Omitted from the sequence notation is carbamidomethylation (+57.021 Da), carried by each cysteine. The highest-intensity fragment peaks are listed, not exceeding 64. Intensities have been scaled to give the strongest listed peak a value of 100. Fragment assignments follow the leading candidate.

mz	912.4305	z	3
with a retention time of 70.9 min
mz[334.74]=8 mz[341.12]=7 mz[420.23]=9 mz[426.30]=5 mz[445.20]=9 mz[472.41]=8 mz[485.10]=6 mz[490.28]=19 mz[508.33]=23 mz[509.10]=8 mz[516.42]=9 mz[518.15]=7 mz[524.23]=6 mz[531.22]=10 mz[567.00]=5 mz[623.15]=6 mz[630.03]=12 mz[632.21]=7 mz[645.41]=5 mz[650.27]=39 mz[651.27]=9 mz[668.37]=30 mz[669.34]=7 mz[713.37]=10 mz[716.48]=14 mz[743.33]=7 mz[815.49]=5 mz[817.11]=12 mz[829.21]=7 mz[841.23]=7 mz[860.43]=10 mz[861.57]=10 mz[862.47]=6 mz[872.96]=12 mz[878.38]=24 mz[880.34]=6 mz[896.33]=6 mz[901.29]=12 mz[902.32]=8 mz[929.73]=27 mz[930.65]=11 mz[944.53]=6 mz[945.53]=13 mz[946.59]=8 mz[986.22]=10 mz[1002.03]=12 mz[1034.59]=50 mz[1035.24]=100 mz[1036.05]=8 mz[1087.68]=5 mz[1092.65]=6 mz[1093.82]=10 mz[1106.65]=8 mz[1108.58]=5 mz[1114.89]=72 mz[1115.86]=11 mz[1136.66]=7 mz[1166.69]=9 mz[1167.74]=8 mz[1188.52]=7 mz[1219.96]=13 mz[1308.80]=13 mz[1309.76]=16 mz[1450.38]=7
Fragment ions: 445.20 [y4], 516.42 [y5], 645.41 [y6], 716.48 [y7], 815.49 [y8], 901.29 [y16 2+], 929.73 [y17 2+], 986.22 [y18 2+], 1034.59 [y19 2+], 1114.89 [y20 2+], 1188.52 [y21 2+], 508.33 [b5], 668.37 [b6], 334.74 [b6 2+], 878.38 [b8], 490.28 [b5-H2O], 650.27 [b6-H2O], 860.43 [b8-H2O], 651.27 [b6-H2O isotope], 669.34 [b6 isotope]
Candidates, best first:
1. GSDTFCPLGPWMVTHFSVAEAGNVR (99%)
Formula: C121H179N33O36S2 | Calculated mass: 2734.2632 Da | Mass error: +2.4 ppm | Matched intensity: 46% | Protein: 2-hydroxyhepta-2,4-diene-1,7-dioate isomerase (H641_02419, U1GI36) | Protein positions: 187-211 | Species: Cutibacterium granulosum | Observed mass: 2734.270 Da | Order taken from the database: G1-T4, P10-S17, G22-R25

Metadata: Biological source: Cutibacterium granulosum DSM 20700. enzyme=trypsin. Recorded with CID fragmentation (instrument: Orbitrap Fusion Lumos). Low-resolution MS/MS; allow 0.5 m/z on fragment masses.